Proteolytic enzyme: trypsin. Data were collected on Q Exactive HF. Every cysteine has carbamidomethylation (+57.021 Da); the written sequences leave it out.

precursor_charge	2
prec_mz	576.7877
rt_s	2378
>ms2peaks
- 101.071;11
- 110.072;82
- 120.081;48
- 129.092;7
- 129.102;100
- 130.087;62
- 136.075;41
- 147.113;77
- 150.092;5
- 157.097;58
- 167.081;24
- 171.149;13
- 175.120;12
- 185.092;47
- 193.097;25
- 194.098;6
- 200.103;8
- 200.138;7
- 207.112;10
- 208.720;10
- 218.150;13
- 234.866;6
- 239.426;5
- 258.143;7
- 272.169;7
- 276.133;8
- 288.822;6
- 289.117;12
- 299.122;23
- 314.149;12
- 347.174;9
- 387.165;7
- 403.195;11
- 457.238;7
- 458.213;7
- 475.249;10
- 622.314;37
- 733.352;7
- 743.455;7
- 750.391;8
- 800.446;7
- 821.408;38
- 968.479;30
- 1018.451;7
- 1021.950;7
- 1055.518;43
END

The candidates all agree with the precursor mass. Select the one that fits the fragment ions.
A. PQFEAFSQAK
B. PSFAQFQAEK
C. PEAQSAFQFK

PSFAQFQAEK, option B. Counting the matched b and y ions gives 3 for A, 9 for B and 2 for C.

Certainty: confident, 99%
Identified fragments: imm. Q at 101.071, imm. F at 120.081, y1-H2O+ at 129.102, y1-NH3+ at 130.087, y1+ at 147.113, a2+ at 157.097, b2-H2O+ at 167.081, b2+ at 185.092, AQ internal at 200.103, y2-H2O+ at 258.143, QF internal at 276.133, b3-H2O+ at 314.149, b4+ at 403.195, y4-H2O+ at 457.238, y4+ at 475.249, y5+ at 622.314, y6-NH3+ at 733.352, y6+ at 750.391, y7+ at 821.408, y8+ at 968.479, y9+ at 1055.518